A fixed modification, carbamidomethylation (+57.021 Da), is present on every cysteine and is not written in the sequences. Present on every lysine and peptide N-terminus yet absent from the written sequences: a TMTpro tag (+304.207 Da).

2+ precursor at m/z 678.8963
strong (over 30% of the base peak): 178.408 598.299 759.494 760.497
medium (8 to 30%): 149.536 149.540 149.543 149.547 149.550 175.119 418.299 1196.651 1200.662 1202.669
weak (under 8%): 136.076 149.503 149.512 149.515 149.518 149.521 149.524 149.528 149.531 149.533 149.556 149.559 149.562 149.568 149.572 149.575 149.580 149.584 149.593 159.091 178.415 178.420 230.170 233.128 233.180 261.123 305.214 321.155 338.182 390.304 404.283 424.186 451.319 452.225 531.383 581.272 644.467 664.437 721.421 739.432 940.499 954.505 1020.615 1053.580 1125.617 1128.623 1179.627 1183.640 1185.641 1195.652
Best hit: LLLDPYYR
Confidence: 0.50
Lower-ranked matches: ILLDPYYR 0.50
The sequence fits with Ile and with Leu.
Measured neutral mass: 1355.778 Da
Labelled peaks (best match):
  136.076 immonium Y
  175.119 y1+
  305.214 whole tag
  321.155 y2-NH3+
  338.182 y2+
  390.304 a1+
  418.299 b1+
  424.186 internal PYY
  531.383 b2+
  581.272 y4-NH3+
  598.299 y4+
  644.467 b3+
  759.494 b4+

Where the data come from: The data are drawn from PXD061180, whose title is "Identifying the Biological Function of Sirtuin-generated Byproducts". Organism: Homo sapiens. The digestion used trypsin. For these measurements the instrument was Orbitrap Fusion Lumos and fragmentation was done by HCD.